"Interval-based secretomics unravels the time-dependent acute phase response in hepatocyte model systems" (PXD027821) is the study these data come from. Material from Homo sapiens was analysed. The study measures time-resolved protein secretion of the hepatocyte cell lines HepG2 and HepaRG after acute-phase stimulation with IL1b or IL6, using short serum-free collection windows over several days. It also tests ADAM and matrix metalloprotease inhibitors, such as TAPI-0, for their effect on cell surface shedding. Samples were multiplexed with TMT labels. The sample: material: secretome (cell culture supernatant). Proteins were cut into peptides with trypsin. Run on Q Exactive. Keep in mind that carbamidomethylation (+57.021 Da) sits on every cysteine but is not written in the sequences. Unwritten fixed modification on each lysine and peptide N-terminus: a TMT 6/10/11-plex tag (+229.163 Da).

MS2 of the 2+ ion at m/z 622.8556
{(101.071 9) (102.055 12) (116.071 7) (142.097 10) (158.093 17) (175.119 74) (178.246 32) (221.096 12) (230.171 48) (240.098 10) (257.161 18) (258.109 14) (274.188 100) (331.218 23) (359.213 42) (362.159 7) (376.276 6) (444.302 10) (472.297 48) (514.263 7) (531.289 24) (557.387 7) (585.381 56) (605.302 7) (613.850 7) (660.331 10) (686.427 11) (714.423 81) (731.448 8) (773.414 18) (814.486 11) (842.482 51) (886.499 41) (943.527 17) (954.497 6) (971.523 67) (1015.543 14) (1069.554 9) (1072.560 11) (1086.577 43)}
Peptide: ELLEQEVR
ID confidence: near certain, 99%
Other possibilities: n/a
Modified residues: only the fixed ones; Chemical formula: C51[13C]4H94N13[15N]O18; Precursor mass error: -0.7 ppm; Precursor neutral mass: 1243.697 Da; Order taken from the database: none
Ion assignments: 175.119 y1, 274.188 y2, 531.289 y4, 660.331 y5, 773.414 y6, 886.499 y7, 359.213 b1, 472.297 b2, 585.381 b3, 714.423 b4, 842.482 b5, 971.523 b6, 158.093 y1-NH3, 257.161 y2-NH3, 514.263 y4-NH3, 954.497 b6-NH3, 331.218 a1, 444.302 a2, 557.387 a3, 686.427 a4, 814.486 a5, 943.527 a6, 613.850 p-H2O++, 240.098 int(EQ-H2O), 258.109 int(EQ), 101.071 immonium Q, 102.055 immonium E, 230.171 intact tag